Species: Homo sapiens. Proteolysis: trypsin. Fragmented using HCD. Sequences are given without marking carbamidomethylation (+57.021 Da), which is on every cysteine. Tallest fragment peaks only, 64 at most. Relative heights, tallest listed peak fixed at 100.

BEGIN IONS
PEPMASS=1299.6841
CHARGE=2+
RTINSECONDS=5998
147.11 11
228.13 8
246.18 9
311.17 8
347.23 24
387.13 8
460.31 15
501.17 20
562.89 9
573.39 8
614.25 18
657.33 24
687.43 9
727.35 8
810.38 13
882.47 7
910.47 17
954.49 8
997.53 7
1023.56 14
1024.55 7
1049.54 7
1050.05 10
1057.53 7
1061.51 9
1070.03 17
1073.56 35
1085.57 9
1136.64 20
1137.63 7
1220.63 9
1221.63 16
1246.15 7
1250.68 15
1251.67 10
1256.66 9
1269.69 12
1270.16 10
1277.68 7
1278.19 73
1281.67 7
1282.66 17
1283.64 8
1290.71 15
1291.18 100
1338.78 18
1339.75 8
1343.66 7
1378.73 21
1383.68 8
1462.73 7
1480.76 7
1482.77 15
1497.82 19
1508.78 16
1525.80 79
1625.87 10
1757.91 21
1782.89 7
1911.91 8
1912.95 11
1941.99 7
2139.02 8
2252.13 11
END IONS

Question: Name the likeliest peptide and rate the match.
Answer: (carb)-LSQERPGVLLNQFPCENLLTVK
Conf.: 99%

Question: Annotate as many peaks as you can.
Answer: y1 +K (147.11); y2 +V (246.18); y3 +T (347.23); y4 +L (460.31); y5 +L (573.39); y6 +N (687.43); y9 +PCE (1073.56); y10 +F (1220.63); y12 +NQ (1462.73); y21²⁺ (1221.63); b5 (657.33); b8 +PGV (910.47); b9 +L (1023.56); b10 +L (1136.64); b11 +N (1250.68); b12 +Q (1378.73); b13 +F (1525.80); b15 +PC (1782.89); b16 +E (1911.91); b18 +NL (2139.02); b18²⁺ (1070.03); b19 +L (2252.13); b13-NH3 (1508.78); b18-NH3²⁺ (1061.51); a8 (882.47); parent-NH3²⁺ (1291.18); internal-LN (228.13); internal-PCE (387.13); internal-PCEN (501.17)

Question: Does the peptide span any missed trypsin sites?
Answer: No.

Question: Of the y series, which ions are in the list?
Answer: y1, y2, y3, y4, y5, y6, y9, y10, y12 and y21.

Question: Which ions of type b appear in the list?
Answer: b5, b8, b9, b10, b11, b12, b13, b15, b16, b18 and b19.

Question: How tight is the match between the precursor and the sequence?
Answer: Taking 1299.6891 as the calculated m/z, the error equals -3.8 ppm.